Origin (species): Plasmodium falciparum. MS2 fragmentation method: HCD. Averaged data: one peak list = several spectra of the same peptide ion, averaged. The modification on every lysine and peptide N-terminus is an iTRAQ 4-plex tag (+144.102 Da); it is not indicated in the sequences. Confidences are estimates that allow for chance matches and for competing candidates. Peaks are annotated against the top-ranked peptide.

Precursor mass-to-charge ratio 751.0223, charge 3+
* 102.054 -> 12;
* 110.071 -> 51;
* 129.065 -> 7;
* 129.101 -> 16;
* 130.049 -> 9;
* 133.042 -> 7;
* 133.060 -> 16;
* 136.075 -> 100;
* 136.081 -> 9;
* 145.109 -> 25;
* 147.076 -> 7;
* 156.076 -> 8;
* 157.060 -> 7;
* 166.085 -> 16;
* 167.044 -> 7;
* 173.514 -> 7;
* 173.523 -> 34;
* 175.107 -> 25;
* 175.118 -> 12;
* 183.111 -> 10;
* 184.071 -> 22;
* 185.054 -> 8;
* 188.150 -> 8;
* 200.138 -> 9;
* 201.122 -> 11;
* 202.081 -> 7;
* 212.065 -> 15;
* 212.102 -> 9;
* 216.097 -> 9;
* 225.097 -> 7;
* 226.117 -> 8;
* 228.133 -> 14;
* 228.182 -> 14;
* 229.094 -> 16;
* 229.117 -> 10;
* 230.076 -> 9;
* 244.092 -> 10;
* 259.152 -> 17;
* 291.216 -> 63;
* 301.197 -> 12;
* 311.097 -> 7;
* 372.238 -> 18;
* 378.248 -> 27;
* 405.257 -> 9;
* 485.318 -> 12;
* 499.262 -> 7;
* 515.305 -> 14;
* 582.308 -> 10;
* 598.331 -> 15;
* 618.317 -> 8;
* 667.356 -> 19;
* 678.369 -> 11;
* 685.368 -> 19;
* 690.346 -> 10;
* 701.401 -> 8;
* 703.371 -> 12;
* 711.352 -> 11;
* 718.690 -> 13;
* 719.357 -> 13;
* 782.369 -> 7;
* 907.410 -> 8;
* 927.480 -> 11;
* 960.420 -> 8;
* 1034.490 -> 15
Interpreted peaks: 291.216 = y1; 378.248 = y2; 515.305 = y3; 678.369 = y4; 703.371 = b6; 499.262 = b4-H2O; 598.331 = b5-H2O; 685.368 = b6-H2O; 102.054 = Imm-E; 110.071 = Imm-H; 136.075 = Imm-Y; 145.109 = whole tag
Best candidate: EVGSVSY[Phospho]ANIVDDYHSK (tentative); else EVGS[Phospho]VSYANIVDDYHSK (speculative); else EVGSVS[Phospho]YANIVDDYHSK (speculative); else EVGSVSYANIVDDY[Phospho]HSK (speculative)